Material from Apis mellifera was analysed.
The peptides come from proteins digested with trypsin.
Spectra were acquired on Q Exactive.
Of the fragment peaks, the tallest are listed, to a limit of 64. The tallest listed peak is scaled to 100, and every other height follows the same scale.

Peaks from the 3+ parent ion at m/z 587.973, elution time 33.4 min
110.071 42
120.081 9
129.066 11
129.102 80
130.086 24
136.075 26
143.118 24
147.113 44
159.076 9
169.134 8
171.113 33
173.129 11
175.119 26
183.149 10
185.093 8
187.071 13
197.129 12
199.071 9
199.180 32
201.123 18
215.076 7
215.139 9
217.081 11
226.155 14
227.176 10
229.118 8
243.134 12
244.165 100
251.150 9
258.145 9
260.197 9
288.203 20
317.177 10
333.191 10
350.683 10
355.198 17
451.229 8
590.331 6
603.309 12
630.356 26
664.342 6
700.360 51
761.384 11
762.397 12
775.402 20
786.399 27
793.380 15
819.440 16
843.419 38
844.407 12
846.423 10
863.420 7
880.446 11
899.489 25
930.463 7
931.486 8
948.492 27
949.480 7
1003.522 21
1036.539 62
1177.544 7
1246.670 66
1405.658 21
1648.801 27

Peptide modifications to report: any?
The answer is no.

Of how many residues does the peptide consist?
The peptide has 16 residues.

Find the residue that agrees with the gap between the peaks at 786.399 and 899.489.
Difference 113.090, in line with leucine or isoleucine (L/I) (residue mass 113.084).

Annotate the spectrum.
147.113 (y(1)); 244.165 (y(2)); 786.399 (y(7)); 899.489 (y(8)); 1036.539 (y(9)); 1246.670 (y(11)); 1648.801 (y(15)); 171.113 (b(2)); 863.420 (b(8)); 129.102 (y(1)-H2O); 130.086 (y(1)-NH3); 226.155 (y(2)-H2O); 355.198 (y(3)-H2O); 143.118 (a(2)); 590.331 (PLHLE internal); 110.071 (Imm-H)

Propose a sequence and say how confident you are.
LGESEPLHLEGQVEPK
Confidence: high
Alternative assignments: none

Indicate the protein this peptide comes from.
Titin (LOC551259, A0A7M7ML53), residues 8105 to 8120.

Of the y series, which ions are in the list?
y1, y2, y7, y8, y9, y11 and y15.

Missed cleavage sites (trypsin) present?
None.